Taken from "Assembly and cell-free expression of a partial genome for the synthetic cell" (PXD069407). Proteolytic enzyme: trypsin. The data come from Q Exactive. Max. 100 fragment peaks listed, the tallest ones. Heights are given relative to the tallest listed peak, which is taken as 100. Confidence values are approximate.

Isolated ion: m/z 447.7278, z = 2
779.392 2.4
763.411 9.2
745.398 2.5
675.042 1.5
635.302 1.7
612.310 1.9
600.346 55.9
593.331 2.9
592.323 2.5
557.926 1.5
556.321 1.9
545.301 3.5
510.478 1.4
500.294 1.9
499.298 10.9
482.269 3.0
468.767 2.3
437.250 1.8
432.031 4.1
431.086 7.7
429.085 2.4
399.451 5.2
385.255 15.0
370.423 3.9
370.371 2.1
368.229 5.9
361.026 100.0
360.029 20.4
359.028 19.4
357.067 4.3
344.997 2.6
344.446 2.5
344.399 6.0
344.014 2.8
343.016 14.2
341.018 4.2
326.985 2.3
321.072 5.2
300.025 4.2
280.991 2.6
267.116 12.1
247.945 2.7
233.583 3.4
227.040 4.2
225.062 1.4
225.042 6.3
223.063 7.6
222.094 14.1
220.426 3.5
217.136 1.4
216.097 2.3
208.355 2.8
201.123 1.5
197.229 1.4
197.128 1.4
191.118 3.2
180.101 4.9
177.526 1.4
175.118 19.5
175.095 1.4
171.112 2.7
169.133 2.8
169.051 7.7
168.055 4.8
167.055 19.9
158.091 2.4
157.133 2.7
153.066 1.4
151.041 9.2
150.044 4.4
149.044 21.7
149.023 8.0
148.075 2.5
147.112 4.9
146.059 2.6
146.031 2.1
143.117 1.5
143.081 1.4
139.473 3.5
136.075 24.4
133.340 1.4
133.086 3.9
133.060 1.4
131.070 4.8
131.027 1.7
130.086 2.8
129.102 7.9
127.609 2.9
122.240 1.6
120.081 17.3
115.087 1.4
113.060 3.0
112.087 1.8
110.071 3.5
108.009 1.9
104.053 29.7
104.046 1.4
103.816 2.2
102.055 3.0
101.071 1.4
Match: MYTNPLR, probability 0.99
Molecular formula: C39H63N11O11S | Calculated mass: 893.4429 Da | Intensity explained: 29% | Bond coverage: 5 of 6 | Source protein: Histidine--tRNA ligase (hisS, P60908) | Protein positions: 200-206 | Observed mass: 893.441 Da
Interpreted peaks: 600.346 is y5, 104.053 is immonium M, 136.075 is immonium Y, 175.118 is y1, 385.255 is y3, 267.116 is a2, 499.298 is y4, 763.411 is y6, 368.229 is y3-NH3, 482.269 is y4-NH3, 745.398 is y6-H2O, 158.091 is y1-NH3, 112.087 is immonium R-NH3